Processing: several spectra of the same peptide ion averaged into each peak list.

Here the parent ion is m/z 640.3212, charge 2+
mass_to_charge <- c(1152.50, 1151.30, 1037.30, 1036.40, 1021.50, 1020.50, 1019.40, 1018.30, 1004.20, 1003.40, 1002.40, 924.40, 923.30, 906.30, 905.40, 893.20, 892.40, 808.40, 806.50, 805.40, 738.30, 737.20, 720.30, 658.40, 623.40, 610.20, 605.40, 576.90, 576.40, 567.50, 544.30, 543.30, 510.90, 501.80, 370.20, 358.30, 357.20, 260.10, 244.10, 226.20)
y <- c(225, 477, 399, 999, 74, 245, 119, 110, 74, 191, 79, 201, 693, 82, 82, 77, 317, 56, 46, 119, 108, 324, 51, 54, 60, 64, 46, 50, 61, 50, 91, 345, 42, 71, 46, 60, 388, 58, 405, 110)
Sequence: KMQSFDADIPK
Confidence in the match: 99%
Intensity explained: 93%
Cleavages seen: 9 of 10
Organism: Escherichia coli
Assignments: y2-H2O at 226.20, y2 at 244.10, b2 at 260.10, y3 at 357.20, y3 13C at 358.30, b3-H2O at 370.20, y9-H2O++ at 501.80, y9++ at 510.90, y5 at 543.30, y5 13C at 544.30, y10++ at 576.40, y6 at 658.40, b6-NH3 at 720.30, b6 at 737.20, b6 13C at 738.30, y7 at 805.40, y7 13C at 806.50, b7 at 808.40, y8 at 892.40, b8-H2O at 905.40, b8 at 923.30, b8 13C at 924.40, y9-H2O at 1002.40, y9-NH3 at 1003.40, b9-H2O at 1018.30, b9-NH3 at 1019.40, y9 at 1020.50, y9 13C at 1021.50, b9 at 1036.40, b9 13C at 1037.30, y10 at 1151.30, y10 13C at 1152.50

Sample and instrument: This sample is of Escherichia coli origin. Note that fragmentation was by CID. Fragment m/z values are accurate only to about 0.5.